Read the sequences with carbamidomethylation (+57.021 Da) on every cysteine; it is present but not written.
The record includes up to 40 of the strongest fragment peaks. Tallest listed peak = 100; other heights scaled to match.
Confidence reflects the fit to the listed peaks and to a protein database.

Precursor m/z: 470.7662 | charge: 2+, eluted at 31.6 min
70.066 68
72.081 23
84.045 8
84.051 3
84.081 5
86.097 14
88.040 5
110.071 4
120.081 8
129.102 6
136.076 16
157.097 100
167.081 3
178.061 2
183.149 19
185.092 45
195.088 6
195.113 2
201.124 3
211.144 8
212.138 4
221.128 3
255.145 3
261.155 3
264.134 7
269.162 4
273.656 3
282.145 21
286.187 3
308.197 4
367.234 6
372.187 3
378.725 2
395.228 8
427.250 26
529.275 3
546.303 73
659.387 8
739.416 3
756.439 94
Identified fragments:
y2	286.187
y4	546.303
y4 2+	273.656
y5	659.387
y6	756.439
y6 2+	378.725
y7 2+	427.250
b2	185.092
b3	282.145
b4	395.228
y2-NH3	269.162
y4-NH3	529.275
y6-NH3	739.416
b2-H2O	167.081
b3-H2O	264.134
a2	157.097
a4	367.234
internal PI-CO	183.149
internal PP	195.113
internal PI	211.144
internal PPI	308.197
immonium P	70.066
immonium L/I	86.097
immonium Y	136.076
Candidate sequences:
1) SPPIPYPR[+14.0157] (0.99)
Mods: methylation on R8
Elemental formula: C45H69N11O11
Mass error: +0.0 ppm
Cleavages seen: 5 of 7
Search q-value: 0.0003
From protein: BCL-6 corepressor (BCOR, Q6W2J9)
Protein's organism: Homo sapiens
Precursor neutral mass: 939.518 Da

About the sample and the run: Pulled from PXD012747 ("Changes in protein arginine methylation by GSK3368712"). organism=Homo sapiens. Proteins were subjected to digestion with trypsin. Fragment ions were generated by HCD.